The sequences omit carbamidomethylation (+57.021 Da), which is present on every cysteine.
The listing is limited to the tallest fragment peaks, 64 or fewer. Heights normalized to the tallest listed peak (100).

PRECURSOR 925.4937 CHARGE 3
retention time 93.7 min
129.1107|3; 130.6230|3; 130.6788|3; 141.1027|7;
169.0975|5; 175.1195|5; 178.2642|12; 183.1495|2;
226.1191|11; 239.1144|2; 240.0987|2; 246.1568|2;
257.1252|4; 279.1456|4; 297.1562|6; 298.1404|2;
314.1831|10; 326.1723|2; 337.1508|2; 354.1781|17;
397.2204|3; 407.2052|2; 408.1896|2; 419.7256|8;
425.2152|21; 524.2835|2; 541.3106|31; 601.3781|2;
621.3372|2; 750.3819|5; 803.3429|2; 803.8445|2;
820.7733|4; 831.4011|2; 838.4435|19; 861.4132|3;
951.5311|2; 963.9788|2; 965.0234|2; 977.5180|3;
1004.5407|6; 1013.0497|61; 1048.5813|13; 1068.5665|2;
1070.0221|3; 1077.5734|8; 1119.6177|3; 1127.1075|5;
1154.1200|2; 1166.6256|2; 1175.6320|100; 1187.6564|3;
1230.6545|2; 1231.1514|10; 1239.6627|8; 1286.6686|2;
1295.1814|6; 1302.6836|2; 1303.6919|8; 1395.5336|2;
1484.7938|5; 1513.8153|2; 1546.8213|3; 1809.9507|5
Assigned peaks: [(141.1027, "a2"), (169.0975, "b2"), (175.1195, "y1"), (226.1191, "internal PQ"), (246.1568, "y2"), (257.1252, "internal QQ"), (279.1456, "b3-H2O"), (297.1562, "b3"), (298.1404, "internal PAE"), (326.1723, "internal PVE"), (354.1781, "internal PQQ"), (397.2204, "a4"), (407.2052, "b4-H2O"), (408.1896, "b4-NH3"), (419.7256, "y8++"), (425.2152, "b4"), (524.2835, "y5-NH3"), (541.3106, "y5"), (621.3372, "b6"), (750.3819, "b7"), (838.4435, "y8"), (951.5311, "y9"), (1004.5407, "y20-NH3++"), (1013.0497, "y20++"), (1048.5813, "y10"), (1068.5665, "y21-H2O++"), (1077.5734, "y21++"), (1119.6177, "y11"), (1127.1075, "y22++"), (1166.6256, "y23-H2O++"), (1175.6320, "y23++"), (1230.6545, "y24-H2O++"), (1231.1514, "y24-NH3++"), (1239.6627, "y24++"), (1295.1814, "y25-NH3++"), (1303.6919, "y25++"), (1546.8213, "y16")]
Sequences that fit:
1. APQQPVEPPQRPAASTAPIPAEPPTAR, 0.99
Modifications: none; Explained intensity: 82%; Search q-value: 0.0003; Protein: Hypothetical conserved protein (RHE_CH01545, Q2K9Y8); Taxon: Rhizobium etli; Measured neutral mass: 2773.459 Da; Order not shown by the fragments: A1-P2, P8-R11, P12-T16, P20-E22, P23-T25

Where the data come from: The sample was obtained from Rhizobium etli CFN 42. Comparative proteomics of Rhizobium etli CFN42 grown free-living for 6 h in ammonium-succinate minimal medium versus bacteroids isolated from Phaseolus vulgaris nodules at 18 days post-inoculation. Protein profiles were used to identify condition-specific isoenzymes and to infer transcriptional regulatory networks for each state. Conditions of this sample: strain: CFN42; material: free-living cells; setting: free-living culture; time: 6 h growth; medium: minimal medium with ammonium chloride and succinate. Digested with trypsin. Measured on LTQ (HCD).